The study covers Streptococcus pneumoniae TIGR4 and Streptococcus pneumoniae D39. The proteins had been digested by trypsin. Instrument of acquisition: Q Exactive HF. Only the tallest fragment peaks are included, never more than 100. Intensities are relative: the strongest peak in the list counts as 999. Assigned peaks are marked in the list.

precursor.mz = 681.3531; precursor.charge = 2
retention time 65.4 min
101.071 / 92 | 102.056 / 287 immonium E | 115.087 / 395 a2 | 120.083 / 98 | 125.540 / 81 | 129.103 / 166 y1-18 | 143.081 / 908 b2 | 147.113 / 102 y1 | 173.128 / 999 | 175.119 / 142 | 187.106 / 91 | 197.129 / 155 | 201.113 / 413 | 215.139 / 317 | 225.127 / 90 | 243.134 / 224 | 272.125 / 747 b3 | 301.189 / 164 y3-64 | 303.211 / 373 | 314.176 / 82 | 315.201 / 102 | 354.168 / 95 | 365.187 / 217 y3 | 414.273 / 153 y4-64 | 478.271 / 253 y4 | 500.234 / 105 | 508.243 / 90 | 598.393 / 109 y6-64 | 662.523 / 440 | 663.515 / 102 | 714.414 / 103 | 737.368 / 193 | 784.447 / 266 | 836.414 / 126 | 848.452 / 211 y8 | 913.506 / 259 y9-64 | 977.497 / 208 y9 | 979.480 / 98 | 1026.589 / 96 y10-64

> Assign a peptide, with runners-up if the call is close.
AAEIEADAILM[Oxidation]AK
Match confidence: 0.99

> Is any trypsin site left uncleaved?
None present.

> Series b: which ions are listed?
b2 and b3.

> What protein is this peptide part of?
Uridylate kinase (pyrH, Q04KY1, Streptococcus pneumoniae), residues 150 to 162.

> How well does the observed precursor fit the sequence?
The m/z should be 681.3527 in theory, so the error is +0.6 ppm.